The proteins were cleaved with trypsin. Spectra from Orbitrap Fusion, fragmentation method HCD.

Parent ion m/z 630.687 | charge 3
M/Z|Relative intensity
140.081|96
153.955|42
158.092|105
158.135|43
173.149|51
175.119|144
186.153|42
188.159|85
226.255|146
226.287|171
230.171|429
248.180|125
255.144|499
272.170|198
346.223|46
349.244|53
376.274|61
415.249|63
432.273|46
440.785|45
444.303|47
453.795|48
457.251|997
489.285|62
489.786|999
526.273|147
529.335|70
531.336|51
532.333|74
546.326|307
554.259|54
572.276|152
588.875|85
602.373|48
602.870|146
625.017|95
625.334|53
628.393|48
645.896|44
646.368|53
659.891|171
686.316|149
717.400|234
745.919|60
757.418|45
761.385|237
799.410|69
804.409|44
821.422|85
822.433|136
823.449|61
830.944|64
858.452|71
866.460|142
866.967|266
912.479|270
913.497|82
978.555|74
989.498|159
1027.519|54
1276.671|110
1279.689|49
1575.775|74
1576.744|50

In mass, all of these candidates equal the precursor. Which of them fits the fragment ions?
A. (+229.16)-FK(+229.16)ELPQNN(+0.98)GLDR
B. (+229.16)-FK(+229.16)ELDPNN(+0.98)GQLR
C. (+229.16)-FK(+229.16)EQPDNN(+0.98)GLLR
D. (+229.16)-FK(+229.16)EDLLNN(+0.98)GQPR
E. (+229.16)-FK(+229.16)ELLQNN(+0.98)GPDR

(+229.16)-FK(+229.16)EDLLNN(+0.98)GQPR (D). Count of matched b and y ions: 4 for A, 6 for B, 4 for C, 17 for D and 4 for E.

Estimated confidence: 0.99
Labelled peaks: 158.092 (y1-NH3) | 175.119 (y1) | 230.171 (tag ion) | 255.144 (y2-NH3) | 272.170 (y2) | 349.244 (a1) | 432.273 (b3 2+) | 457.251 (y4) | 489.786 (b4 2+) | 546.326 (b5 2+) | 572.276 (y5) | 602.870 (b6 2+) | 625.017 (precursor-NH3 3+) | 659.891 (b7 2+) | 686.316 (y6) | 717.400 (b8 2+) | 745.919 (b9 2+) | 757.418 (y11 2+) | 799.410 (y7) | 912.479 (y8) | 978.555 (b4) | 1027.519 (y9)